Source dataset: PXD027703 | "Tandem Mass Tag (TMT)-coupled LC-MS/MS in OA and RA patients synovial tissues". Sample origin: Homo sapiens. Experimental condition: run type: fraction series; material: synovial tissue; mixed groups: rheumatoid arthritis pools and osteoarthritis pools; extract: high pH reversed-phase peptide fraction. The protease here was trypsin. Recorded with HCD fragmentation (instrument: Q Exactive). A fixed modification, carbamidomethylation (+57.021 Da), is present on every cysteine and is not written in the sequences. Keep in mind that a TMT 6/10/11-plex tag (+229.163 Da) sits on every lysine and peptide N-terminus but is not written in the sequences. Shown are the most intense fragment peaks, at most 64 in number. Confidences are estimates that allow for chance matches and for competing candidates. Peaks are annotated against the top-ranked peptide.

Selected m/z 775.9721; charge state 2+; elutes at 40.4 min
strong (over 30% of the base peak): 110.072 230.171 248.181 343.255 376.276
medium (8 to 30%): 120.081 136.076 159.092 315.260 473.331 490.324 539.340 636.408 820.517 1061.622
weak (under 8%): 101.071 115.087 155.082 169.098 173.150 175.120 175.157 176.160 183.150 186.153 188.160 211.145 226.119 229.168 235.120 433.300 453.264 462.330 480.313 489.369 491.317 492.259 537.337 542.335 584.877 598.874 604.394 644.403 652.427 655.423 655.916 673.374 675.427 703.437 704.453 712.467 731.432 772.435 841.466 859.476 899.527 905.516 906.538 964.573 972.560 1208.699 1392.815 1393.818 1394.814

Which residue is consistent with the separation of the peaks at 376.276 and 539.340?
Here the gap is 163.064, a match for tyrosine (Y) with its residue mass of 163.063.

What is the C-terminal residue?
That is lysine (K).

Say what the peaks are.
376.276 -> y1, 539.340 -> y2, 652.427 -> y3, 820.517 -> y5, 964.573 -> y7, 1061.622 -> y8, 1208.699 -> y9, 343.255 -> b1, 490.324 -> b2, 644.403 -> b4, 731.432 -> b5, 899.527 -> b7, 315.260 -> a1, 462.330 -> a2, 703.437 -> a5, 120.081 -> imm F, 136.076 -> imm Y, 230.171 -> intact tag

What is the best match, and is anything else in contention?
1. LFPGSPAIYK	almost certain

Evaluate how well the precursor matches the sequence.
The mass error is +1.5 ppm, as the calculated m/z is 775.9710.

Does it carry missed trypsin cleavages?
Missed cleavages: none.

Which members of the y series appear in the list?
y1, y2, y3, y5, y7, y8 and y9.

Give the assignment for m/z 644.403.
m/z 644.403 = b4; the first 4 residues (LFPG), charge 1+.